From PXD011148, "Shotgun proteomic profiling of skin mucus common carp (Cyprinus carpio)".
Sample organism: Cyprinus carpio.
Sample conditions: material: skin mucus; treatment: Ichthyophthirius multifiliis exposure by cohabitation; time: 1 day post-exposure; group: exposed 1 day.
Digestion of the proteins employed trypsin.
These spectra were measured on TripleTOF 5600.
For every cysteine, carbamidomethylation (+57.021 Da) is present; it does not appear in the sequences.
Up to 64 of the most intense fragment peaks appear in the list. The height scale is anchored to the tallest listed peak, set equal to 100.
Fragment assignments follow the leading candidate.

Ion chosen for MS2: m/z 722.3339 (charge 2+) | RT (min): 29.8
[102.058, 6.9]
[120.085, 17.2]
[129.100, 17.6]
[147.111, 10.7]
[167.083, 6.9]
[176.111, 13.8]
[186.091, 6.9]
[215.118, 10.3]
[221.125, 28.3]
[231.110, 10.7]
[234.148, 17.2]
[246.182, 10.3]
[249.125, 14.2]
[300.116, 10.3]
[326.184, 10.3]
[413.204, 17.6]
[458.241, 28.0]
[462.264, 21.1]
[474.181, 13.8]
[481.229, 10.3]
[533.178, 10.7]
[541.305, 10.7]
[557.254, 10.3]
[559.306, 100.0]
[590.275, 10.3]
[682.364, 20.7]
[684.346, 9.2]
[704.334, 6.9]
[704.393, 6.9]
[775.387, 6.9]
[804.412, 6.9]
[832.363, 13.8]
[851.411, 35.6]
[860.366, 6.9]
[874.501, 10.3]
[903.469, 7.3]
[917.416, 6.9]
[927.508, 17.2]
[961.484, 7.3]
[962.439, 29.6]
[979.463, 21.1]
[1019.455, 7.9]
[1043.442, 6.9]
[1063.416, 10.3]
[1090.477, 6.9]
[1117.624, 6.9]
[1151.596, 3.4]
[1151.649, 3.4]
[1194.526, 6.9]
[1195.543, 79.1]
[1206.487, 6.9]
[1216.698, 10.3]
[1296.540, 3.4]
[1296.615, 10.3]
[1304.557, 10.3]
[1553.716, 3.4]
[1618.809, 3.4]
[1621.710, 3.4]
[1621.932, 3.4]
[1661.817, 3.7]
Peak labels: {"y1 +K": 147.111, "y2 +S": 234.148, "y4 +DL": 462.264, "y5 +P": 559.306, "y7 +EY": 851.411, "y8 +Q": 979.463, "y10 +SE": 1195.543, "y11 +T": 1296.615, "b2 +FT": 249.125, "y5-H2O": 541.305, "y8-NH3": 962.439, "y8-H2O++": 481.229, "b2-H2O": 231.110, "a2": 221.125, "int(PDLS)": 413.204, "int(SEQE)": 474.181}
Hits:
- FTSEQEYPDLSK: 0.99
Modified residues: none; Formula: C64H94N14O24; Theoretical neutral mass: 1442.6565 Da; Intensity explained: 52%; Cleavages seen: 8 of 11; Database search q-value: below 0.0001; Measured neutral mass: 1442.653 Da; Residues the ladder does not order: S3-E4, E6-Y7, D9-L10